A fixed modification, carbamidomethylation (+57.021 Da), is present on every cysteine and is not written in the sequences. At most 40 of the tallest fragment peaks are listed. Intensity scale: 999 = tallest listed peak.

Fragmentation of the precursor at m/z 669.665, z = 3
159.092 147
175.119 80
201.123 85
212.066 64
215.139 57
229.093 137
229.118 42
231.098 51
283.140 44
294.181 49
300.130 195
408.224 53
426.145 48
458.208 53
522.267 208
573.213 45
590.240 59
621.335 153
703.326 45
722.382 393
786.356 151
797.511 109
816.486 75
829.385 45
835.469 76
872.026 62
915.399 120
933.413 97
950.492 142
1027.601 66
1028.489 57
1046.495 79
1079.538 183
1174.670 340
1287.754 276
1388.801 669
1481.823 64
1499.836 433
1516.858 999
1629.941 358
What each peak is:
- y2+, 294.181
- y3+, 408.224
- y4+, 522.267
- y5+, 621.335
- y6+, 722.382
- y7+, 835.469
- y8+, 950.492
- y9+, 1079.538
- b2+, 229.093
- b3+, 300.130
- b7+, 829.385
- b2-NH3+, 212.066
- Imm-W, 159.092
Suggested sequence: NNAITEWVEDITVNNFK (confidence 0.99)
Mods: none | Chemical formula: C89H135N23O30 | Share of listed intensity explained: 29% | Cleavages seen: 11 of 16 | Organism: Nematostella vectensis | Order not shown by the fragments: I4-W7, F16-K17

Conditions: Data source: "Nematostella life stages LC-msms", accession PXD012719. Source species: Nematostella vectensis. Protein cleavage by trypsin. Run on Q Exactive. Note that fragments of known charge are reported as if singly charged.